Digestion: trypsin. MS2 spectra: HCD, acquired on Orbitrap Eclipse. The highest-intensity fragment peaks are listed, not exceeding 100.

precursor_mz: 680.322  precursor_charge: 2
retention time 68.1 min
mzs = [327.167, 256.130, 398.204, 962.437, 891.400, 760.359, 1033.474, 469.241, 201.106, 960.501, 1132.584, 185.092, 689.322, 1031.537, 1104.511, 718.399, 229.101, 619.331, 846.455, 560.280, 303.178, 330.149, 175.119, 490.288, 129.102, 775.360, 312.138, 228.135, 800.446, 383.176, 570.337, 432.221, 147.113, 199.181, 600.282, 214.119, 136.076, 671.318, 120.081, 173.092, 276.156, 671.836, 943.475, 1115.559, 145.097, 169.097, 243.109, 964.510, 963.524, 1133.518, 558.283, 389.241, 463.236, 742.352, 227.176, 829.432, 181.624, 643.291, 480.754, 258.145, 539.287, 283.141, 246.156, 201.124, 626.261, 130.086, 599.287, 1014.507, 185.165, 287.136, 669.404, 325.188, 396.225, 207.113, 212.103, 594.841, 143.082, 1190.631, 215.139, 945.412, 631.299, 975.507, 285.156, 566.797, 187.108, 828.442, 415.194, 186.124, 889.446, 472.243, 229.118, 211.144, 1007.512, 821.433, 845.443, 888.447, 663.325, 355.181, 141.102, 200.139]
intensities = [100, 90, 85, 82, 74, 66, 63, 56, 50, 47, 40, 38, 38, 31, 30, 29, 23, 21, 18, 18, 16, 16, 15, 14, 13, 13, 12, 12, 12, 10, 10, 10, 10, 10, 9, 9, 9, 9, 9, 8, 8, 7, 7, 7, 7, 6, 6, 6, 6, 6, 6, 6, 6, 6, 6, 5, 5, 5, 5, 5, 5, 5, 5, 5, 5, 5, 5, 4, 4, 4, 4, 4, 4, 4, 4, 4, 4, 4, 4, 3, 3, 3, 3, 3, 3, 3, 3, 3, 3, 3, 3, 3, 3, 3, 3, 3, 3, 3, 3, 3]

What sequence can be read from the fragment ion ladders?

In neutral form, the 2+ precursor at m/z 680.322 has a mass of 1358.629 Da.

y-ion series, C-terminus onward, starting at 19.018 (water plus a proton):
y1 175.119: +156.101 = R
y2 246.156: +71.037 = A
y3 303.178: +57.022 = G
y4 432.221: +129.043 = E
y5 560.280: +128.059 = Q
y6 689.322: +129.042 = E
y7 760.359: +71.037 = A
y8 891.400: +131.041 = M
y9 962.437: +71.037 = A
y10 1033.474: +71.037 = A
y11 1104.511: +71.037 = A
Intact peptide (MH+) less the final y ion: 255.13 = a gap (residues unknown)

From the N-terminus, the b series, with one proton (1.007) as its origin:
b2 185.092: +184.085 = perhaps P + S (order unknown)
b3 256.130: +71.038 = A
b4 327.167: +71.037 = A
b5 398.204: +71.037 = A
b6 469.241: +71.037 = A
b7 600.282: +131.041 = M
b8 671.318: +71.036 = A

Sequence with mass gaps: <gap 184.085>AAAAMAEQEGAR.

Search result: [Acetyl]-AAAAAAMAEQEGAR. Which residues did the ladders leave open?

The gap of 184.085 is [Acetyl]-AA, calculated 184.085.
Calculated mass 1358.625 Da; observed 1358.629 Da.

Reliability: very strong, 99%
Peak annotations:
ion	m/z
y_1	175.119
y_2	246.156
y_3	303.178
y_4	432.221
y_5	560.280
y_6	689.322
y_7	760.359
y_8	891.400
y_9	962.437
y_10	1033.474
y_11	1104.511
b_2	185.092
b_3	256.130
b_4	327.167
b_5	398.204
b_6	469.241
b_7	600.282
b_8	671.318
y_4-NH3	415.194
y_7-H2O	742.352
y_9-NH3	945.412
a_3	228.135
internal AA	143.082
internal AAA	214.119
internal AAAA	285.156